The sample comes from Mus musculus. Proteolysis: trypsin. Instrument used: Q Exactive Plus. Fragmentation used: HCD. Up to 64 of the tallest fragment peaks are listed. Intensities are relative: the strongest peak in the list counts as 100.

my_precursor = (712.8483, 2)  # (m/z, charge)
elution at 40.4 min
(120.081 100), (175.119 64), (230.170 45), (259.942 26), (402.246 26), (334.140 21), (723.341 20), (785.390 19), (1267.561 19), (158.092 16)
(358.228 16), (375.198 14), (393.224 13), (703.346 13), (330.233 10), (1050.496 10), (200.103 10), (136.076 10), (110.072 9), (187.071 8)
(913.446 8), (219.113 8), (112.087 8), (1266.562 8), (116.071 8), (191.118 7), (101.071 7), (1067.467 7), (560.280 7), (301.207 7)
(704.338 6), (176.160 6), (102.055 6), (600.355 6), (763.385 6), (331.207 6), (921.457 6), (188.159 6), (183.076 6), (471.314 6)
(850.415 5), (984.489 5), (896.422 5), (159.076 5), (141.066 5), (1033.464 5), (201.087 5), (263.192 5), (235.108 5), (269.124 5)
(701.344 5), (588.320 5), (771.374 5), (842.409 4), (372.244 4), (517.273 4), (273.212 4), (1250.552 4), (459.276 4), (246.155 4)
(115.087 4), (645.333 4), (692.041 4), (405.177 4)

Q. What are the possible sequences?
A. (+229.16)-QLEM(+31.99)SAEAER
Confidence: 90%
Could also be: -

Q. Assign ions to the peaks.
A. [(101.071, "immonium Q"), (102.055, "immonium E"), (112.087, "immonium R-NH3"), (158.092, "y1-NH3+"), (175.119, "y1+"), (230.170, "tag ion"), (330.233, "a1+"), (358.228, "b1+"), (375.198, "y3+"), (471.314, "b2+"), (600.355, "b3+"), (704.338, "precursor-NH3++"), (763.385, "b4+"), (850.415, "b5+"), (921.457, "b6+"), (1033.464, "b7-NH3+"), (1050.496, "b7+"), (1067.467, "y9+")]

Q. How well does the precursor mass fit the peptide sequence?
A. The expected m/z is 712.8481, making the error +0.3 ppm.

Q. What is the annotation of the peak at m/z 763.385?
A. The peak at m/z 763.385 is the ion b4+, which here means the first 4 residues (QLEM), charge 1+.

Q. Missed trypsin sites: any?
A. Zero missed sites.